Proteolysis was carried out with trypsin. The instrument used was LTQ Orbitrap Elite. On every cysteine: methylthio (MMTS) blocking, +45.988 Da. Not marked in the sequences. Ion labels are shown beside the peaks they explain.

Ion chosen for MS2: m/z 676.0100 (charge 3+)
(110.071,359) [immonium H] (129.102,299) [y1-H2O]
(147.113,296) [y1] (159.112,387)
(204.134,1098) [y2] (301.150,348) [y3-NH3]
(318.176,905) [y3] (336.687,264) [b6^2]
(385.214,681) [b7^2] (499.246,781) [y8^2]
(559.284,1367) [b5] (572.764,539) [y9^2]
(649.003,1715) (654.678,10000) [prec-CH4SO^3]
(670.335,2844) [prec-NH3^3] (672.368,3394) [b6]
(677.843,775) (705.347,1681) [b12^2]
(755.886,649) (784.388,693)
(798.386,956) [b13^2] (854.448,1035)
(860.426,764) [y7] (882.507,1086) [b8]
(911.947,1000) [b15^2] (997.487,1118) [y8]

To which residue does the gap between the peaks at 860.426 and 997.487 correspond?
Difference 137.061, in line with histidine (H) (residue mass 137.059).

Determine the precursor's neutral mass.
By the relation M = (m/z − 1.00728) × 3, M is 2025.008 Da.

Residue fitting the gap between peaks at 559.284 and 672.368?
They sit 113.084 apart, and that matches leucine or isoleucine (L/I) (residue mass 113.084).

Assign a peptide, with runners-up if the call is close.
RSVSELPIM(ox)HQDWLNGK
Probability: 99%
Also possible: nothing close

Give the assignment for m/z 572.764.
The ion observed at m/z 572.764 is y9^2. It represents the last 9 residues (MHQDWLNGK), charge 2+.

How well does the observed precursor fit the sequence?
Theoretical m/z 676.0107; mass error -1.0 ppm.